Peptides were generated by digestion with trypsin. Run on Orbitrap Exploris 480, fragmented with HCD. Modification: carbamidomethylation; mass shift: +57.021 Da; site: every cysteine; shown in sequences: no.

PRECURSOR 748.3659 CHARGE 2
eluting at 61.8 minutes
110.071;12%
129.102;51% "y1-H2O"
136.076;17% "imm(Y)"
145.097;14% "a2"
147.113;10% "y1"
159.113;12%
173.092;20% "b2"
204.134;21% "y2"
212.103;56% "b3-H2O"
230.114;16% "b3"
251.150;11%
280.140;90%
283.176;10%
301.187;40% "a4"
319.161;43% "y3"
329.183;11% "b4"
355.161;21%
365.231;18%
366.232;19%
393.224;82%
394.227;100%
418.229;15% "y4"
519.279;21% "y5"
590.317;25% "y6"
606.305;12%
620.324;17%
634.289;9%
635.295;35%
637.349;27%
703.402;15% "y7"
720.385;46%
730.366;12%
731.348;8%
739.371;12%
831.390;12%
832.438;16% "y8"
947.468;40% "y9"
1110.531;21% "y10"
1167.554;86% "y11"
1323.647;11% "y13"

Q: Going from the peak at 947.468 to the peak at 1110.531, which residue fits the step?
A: Taking the difference yields 163.063, in agreement with tyrosine (Y), residue mass 163.063.

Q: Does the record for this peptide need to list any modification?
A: No, none to report.

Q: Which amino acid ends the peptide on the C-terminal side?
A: Lysine, K.

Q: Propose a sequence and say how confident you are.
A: {"ATGVGYDELATVDGK": 0.99}

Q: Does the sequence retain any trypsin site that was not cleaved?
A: None present.

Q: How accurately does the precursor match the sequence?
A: The error is -2.0 ppm relative to the theoretical m/z of 748.3674.